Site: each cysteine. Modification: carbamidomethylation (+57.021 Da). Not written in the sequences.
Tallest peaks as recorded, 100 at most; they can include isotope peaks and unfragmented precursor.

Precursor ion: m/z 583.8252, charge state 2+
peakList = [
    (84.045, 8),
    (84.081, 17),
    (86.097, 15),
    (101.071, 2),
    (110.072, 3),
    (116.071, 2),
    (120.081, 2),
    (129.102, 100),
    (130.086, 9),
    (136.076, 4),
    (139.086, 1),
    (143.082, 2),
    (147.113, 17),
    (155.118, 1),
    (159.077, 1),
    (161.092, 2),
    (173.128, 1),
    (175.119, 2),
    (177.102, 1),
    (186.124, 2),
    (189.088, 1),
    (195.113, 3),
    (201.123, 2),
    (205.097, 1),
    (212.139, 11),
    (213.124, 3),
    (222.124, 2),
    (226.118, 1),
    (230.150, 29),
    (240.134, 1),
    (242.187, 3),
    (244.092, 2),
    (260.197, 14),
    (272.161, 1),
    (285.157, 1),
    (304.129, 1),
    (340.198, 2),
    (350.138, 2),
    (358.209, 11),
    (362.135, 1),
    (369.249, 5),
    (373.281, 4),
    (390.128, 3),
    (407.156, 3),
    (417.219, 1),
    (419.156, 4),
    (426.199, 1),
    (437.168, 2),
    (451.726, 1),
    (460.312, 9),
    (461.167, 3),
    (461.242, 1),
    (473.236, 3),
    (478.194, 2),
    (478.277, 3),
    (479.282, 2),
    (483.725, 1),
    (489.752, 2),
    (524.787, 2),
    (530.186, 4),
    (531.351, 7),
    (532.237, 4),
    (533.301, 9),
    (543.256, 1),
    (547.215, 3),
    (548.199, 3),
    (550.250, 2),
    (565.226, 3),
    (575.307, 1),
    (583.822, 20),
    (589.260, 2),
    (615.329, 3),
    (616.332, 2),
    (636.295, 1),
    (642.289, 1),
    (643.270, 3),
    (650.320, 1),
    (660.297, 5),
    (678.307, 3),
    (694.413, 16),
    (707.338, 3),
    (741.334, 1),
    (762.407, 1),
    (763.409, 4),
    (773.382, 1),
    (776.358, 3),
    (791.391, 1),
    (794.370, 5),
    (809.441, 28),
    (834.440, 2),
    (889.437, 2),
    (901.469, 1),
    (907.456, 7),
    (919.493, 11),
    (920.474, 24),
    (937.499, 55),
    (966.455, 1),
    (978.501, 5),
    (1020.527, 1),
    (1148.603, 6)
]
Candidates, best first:
* TKQDYASILK - secure, 99%
Modifications: none | Elemental formula: C52H87N13O17 | Mass error: +1.3 ppm | Protein: Uncharacterized protein (SMACR_02671, A0A8S9A356) | Protein positions: 86-95 | Species: Sordaria macrospora | Order not fixed by the main ion series: none
Annotated peaks: y1-H2O = 129.102; y8 = 937.499; b2 = 230.150; y7 = 809.441; y8-NH3 = 920.474; precursor 2+ = 583.822; y1 = 147.113; immonium K-NH3 = 84.081; y6 = 694.413; immonium L/I = 86.097; y2 = 260.197; b3 = 358.209; y8-H2O = 919.493; b2-H2O = 212.139; y1-NH3 = 130.086; y4 = 460.312; y9 2+ = 533.301; immonium Q-NH3 = 84.045; y5 = 531.351; b8 = 907.456; b7 = 794.370; y3 = 373.281; immonium Y = 136.076; b7-H2O = 776.358; b4 = 473.236; b2-NH3 = 213.124; internal QDY = 407.156; b6 = 707.338; y2-H2O = 242.187; y9-NH3 2+ = 524.787; internal QD = 244.092; internal DYAS = 437.168; b8-H2O = 889.437; b3-H2O = 340.198; internal DYA = 350.138; immonium Q = 101.071; internal QDYA = 478.194; internal SI = 201.123; internal AS = 159.077; precursor-NH3 2+ = 575.307; internal SI-CO = 173.128; b5 = 636.295; internal ASI = 272.161

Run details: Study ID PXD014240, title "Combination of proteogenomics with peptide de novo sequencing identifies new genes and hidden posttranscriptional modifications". Taxonomy: Sordaria macrospora. Experimental condition: strain: R19027 (wild type); genotype: wild type; genome: PRJNA391581; material: mycelium; time: 7 days; medium: BMM liquid medium; method: trypsin digestion, pH 8. Proteins were proteolysed with trypsin.